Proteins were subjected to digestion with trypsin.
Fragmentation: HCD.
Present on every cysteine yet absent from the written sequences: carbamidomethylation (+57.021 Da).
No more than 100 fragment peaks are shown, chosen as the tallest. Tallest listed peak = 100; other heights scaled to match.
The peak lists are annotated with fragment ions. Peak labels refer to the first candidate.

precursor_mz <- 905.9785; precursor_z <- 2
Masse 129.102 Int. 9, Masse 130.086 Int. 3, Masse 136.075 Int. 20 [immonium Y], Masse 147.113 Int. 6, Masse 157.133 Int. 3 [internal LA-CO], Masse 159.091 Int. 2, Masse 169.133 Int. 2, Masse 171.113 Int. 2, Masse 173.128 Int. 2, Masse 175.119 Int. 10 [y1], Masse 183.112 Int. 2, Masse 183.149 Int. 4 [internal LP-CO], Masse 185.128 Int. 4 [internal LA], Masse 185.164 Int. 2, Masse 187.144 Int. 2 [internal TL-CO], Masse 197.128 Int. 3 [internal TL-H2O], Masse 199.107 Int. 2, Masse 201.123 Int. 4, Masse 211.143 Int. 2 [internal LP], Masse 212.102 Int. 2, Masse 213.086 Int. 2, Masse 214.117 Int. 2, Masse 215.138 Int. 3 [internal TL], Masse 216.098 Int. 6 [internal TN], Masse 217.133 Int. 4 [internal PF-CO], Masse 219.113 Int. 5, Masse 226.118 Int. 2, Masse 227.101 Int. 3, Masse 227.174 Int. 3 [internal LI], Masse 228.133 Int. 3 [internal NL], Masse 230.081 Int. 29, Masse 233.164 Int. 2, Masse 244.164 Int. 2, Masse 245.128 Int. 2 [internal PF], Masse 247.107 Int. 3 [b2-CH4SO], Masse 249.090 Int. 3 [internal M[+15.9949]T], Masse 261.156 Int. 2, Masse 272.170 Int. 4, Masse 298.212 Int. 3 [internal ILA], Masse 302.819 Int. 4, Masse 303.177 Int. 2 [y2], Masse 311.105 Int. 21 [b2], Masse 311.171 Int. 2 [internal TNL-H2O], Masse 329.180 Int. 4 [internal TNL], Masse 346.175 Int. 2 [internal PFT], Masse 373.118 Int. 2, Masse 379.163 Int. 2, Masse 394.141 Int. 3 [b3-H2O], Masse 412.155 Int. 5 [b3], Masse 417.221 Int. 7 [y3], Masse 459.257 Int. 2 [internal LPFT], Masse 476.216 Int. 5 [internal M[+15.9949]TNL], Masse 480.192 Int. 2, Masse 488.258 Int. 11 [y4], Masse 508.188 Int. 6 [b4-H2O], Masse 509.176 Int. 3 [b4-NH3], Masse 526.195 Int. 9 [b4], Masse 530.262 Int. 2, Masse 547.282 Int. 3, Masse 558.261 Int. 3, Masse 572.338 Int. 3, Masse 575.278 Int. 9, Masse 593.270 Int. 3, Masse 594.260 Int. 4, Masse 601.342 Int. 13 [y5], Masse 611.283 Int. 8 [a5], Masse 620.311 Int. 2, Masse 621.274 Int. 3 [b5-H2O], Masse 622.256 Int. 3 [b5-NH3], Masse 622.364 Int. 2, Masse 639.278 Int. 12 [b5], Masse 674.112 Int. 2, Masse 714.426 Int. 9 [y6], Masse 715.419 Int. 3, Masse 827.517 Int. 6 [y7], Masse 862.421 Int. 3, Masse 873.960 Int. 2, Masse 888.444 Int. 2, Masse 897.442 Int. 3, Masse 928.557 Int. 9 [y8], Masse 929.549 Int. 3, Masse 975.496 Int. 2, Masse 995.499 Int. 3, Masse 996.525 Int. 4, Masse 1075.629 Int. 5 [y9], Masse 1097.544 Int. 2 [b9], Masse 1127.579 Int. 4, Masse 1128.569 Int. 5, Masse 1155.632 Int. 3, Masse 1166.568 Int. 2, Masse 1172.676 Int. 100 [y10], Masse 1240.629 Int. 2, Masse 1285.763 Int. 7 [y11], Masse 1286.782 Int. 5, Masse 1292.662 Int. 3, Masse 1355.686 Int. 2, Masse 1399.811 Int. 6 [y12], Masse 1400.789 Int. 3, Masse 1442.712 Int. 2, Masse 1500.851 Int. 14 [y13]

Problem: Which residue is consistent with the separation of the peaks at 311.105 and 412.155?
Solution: A residue mass of 101.048, that of threonine (T), matches the observed gap of 101.050.

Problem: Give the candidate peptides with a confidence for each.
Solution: YM[+15.9949]TNLPFTLILANQR, 99%

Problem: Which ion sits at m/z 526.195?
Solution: Assignment for m/z 526.195: b4, i.e. the first 4 residues (YMTN), charge 1+.

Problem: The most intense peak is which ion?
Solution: That peak, m/z 1172.676, is y10: the last 10 residues (PFTLILANQR), charge 1+.

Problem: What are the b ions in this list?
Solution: b2, b3, b4, b5 and b9.